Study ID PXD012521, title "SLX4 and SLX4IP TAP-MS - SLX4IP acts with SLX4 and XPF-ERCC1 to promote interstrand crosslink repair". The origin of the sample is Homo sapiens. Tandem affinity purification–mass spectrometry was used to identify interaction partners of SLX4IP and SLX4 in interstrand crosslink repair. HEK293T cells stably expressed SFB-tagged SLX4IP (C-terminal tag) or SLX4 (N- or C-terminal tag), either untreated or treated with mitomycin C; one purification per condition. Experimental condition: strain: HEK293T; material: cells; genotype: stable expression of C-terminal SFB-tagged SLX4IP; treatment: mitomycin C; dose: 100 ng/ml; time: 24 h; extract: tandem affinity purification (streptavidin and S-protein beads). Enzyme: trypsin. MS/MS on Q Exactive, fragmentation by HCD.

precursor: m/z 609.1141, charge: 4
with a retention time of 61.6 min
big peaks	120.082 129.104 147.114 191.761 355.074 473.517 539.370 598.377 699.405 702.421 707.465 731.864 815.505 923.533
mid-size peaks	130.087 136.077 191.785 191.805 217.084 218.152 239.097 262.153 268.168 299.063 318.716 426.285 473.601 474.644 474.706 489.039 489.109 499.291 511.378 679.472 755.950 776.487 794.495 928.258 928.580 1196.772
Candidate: AVRVLPASELSDPGLLLKQDLAK (very high)
Modified residues: none
Formula: C109H189N29O33
Precursor error: +11.1 ppm
Backbone bonds with an ion: 13 of 22
Taxon: Homo sapiens
Order taken from the database: A1-V4, S11-D12, P13-L15, K18-L21
Ions assigned:
* 129.104 = y_1-H2O
* 130.087 = y_1-NH3
* 147.114 = y_1
* 217.084 = int. SE
* 218.152 = y_2
* 268.168 = int. PGL
* 318.716 = b_6++
* 426.285 = b_4
* 511.378 = a_5
* 539.370 = b_5
* 598.377 = y_11++
* 699.405 = y_13++
* 702.421 = y_6
* 707.465 = b_7
* 755.950 = y_14++
* 776.487 = b_8-H2O
* 794.495 = b_8
* 815.505 = y_7
* 923.533 = b_9
* 928.580 = y_8